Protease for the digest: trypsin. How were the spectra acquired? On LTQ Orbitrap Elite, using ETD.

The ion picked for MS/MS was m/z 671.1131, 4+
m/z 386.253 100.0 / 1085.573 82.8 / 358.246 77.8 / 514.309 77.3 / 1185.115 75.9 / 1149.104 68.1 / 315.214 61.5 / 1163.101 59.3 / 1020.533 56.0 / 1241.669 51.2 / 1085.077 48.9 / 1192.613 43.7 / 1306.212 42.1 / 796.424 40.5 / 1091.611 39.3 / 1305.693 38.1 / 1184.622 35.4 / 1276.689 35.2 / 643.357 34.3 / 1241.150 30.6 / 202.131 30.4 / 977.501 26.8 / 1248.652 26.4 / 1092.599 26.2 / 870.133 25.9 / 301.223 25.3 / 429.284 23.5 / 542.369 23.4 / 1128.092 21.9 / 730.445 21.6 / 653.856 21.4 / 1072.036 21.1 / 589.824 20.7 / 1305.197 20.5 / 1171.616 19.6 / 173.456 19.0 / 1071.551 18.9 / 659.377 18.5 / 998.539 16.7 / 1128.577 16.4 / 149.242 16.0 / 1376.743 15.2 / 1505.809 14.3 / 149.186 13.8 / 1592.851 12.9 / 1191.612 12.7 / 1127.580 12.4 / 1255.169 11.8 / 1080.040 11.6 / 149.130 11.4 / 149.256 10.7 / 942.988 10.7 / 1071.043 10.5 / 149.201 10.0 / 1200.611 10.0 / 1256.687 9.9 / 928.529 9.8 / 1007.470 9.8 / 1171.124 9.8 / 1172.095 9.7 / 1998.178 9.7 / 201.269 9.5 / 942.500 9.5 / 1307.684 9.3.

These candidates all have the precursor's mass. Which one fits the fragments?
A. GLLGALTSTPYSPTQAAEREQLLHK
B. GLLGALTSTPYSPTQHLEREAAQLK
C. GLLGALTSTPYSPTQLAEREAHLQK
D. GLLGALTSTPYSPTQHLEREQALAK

Choice D (GLLGALTSTPYSPTQHLEREQALAK).

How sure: 0.99
Ions assigned: 659.38 = y6 | 202.13 = z2 | 315.21 = z3 | 386.25 = z4 | 514.31 = z5 | 643.36 = z6 | 589.82 = z10^2+ | 653.86 = z11^2+ | 796.42 = z14^2+ | 1071.04 = z19^2+ | 1127.58 = z20^2+ | 1163.10 = z21^2+ | 1191.61 = z22^2+ | 870.13 = z24^3+ | 301.22 = c3 | 358.25 = c4 | 429.28 = c5 | 542.37 = c6 | 730.45 = c8 | 928.53 = c10 | 1091.61 = c11 | 1376.74 = c14 | 942.50 = c18^2+ | 1020.53 = c19^2+ | 1085.08 = c20^2+ | 1149.10 = c21^2+ | 1184.62 = c22^2+ | 1241.15 = c23^2+ | 1276.69 = c24^2+ | 1505.81 = z13+H | 1592.85 = z14+H | 1071.55 = z19^2+ iso1 | 1085.57 = c20^2+ iso1 | 1185.12 = c22^2+ iso1